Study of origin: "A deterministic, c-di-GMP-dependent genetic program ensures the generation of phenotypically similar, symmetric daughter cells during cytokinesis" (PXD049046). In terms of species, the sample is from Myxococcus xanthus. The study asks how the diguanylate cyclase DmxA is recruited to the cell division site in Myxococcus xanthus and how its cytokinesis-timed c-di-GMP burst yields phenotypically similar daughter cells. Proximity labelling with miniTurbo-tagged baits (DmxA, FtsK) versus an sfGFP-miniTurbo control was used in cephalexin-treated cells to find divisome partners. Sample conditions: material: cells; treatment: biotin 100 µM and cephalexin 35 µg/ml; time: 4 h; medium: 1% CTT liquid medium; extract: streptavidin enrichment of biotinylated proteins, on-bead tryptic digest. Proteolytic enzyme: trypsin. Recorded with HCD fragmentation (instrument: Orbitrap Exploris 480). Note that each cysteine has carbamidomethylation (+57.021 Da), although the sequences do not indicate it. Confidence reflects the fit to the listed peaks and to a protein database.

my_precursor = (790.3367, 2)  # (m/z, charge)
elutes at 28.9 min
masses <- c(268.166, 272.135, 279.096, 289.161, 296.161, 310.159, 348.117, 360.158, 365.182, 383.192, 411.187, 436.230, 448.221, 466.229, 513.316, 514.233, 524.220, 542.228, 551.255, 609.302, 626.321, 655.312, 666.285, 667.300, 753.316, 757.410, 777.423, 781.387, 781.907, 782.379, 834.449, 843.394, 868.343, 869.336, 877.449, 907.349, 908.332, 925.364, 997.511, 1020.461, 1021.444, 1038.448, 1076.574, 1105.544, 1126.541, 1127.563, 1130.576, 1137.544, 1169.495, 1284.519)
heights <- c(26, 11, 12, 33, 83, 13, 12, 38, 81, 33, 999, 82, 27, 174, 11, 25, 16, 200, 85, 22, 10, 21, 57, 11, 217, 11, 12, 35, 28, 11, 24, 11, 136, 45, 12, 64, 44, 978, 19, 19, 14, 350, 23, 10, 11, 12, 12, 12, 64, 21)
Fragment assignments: 289.161 -> y2 +NR; 436.230 -> y3 +F; 551.255 -> y4 +D; 666.285 -> y5 +D; 753.316 -> y6 +S; 868.343 -> y7 +D; 925.364 -> y8 +G; 1038.448 -> y9 +L; 1169.495 -> y10 +M; 1284.519 -> y11 +D; 296.161 -> b3 +[Gln->pyro-Glu]-QAL; 411.187 -> b4 +D; 542.228 -> b5 +M; 655.312 -> b6 +L; 272.135 -> y2-NH3; 907.349 -> y8-H2O; 908.332 -> y8-NH3; 524.220 -> b5-H2O; 268.166 -> a3; 383.192 -> a4; 514.233 -> a5; 360.158 -> int. LDM
Top hit: [Gln->pyro-Glu]-QALDMLGDSDDFNR - 0.99
Formula: C65H98N18O26S; Calculated monoisotopic mass: 1578.6620 Da; Precursor mass error: -2.0 ppm; Intensity explained: 84%; Bonds covered: 10 of 13; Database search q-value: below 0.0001; Species: Myxococcus xanthus